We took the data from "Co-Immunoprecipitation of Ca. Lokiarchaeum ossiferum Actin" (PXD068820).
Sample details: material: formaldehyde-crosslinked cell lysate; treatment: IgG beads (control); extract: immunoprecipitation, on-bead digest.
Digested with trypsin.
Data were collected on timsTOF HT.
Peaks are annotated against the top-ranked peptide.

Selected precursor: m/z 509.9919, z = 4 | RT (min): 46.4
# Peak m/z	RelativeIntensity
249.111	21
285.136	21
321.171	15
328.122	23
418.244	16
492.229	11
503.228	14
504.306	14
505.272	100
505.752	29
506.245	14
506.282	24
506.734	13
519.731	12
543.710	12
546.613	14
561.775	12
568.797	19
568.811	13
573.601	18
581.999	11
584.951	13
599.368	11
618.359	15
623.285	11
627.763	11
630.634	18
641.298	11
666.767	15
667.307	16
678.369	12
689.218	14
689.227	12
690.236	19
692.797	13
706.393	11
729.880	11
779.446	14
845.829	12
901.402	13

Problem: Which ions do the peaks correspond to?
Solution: 418.24 y3 +DRK, 505.27 y4 +S, 618.36 y5 +L, 568.80 y9++, 546.61 y13+++, 584.95 y14+++ +D, 630.63 y15+++ +H, 285.14 b2 +FH, 689.23 b5 +DC(cam)E, 901.40 b7 +IV, 519.73 b8++ +H

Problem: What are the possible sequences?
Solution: FHDC(cam)EIVHFFSLSDRK (99%)

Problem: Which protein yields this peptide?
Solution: Butyrate:acetyl-CoA coenzyme A-transferase (NEF87_002311, A0ABY6HRH6), residues 56 to 71.

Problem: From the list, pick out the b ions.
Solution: b2, b5, b7 and b8.

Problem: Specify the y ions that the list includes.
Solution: y3, y4, y5, y9, y13, y14 and y15.

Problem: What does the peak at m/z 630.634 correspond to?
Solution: The identity of the m/z 630.634 peak is y15+++: the last 15 residues (HDCEIVHFFSLSDRK), charge 3+.